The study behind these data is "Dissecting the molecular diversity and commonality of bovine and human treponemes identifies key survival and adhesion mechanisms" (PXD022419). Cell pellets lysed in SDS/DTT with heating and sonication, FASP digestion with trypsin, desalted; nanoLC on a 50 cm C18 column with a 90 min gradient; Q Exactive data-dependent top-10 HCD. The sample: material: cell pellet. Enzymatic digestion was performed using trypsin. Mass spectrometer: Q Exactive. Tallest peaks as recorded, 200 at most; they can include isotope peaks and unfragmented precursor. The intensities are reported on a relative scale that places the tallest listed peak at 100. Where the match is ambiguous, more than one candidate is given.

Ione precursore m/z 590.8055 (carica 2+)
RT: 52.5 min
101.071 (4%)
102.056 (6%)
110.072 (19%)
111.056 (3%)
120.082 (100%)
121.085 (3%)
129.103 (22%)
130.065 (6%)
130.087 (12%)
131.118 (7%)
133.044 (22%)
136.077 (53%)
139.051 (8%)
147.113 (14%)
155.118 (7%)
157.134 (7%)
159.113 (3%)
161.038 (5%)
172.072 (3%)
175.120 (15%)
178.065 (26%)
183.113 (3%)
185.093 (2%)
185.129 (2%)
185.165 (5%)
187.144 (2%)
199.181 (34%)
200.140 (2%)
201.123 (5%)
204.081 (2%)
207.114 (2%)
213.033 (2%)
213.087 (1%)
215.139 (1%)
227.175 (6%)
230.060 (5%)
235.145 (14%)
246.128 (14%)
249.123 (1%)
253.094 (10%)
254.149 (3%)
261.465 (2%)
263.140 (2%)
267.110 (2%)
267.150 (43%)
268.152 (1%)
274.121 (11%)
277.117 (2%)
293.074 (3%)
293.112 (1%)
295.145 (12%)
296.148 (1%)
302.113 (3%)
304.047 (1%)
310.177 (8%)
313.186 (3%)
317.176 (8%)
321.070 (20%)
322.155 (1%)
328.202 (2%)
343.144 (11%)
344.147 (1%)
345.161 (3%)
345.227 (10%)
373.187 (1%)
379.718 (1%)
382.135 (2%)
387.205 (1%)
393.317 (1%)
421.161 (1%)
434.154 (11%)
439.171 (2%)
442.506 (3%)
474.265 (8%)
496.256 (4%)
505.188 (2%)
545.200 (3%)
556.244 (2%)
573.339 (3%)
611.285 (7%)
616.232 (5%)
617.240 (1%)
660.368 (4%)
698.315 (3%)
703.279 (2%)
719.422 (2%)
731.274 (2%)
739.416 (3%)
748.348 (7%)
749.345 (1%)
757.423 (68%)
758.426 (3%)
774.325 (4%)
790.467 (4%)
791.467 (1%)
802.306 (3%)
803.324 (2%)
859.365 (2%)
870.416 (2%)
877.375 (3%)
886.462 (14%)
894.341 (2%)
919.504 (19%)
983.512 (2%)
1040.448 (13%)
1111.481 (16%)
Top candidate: FFEPSVEGLR (confidence 0.99)
Modified residues: none
Mass error: +3.4 ppm
Bond coverage: 7 of 9
Residues the ladder does not order: G8-L9
Ions assigned:
120.082	immonium F
757.423	y7
267.150	a2
175.120	y1
886.462	y8
295.145	b2
345.227	y3
474.265	y4
102.056	immonium E
660.368	y6
758.426	y7 isotope
739.416	y7-H2O
121.085	immonium F isotope
573.339	y5
328.202	y3-NH3
296.148	b2 isotope
268.152	a2 isotope
Likely co-fragmented peptide: LLC[+57.0215]C[+57.0215]LAYEHDWYK [z=3] - y1 147.113, b2 227.175, y2 310.177, b3 387.205, y3 496.256, y4 611.285, y5 748.348, y7 1040.448, y8 1111.481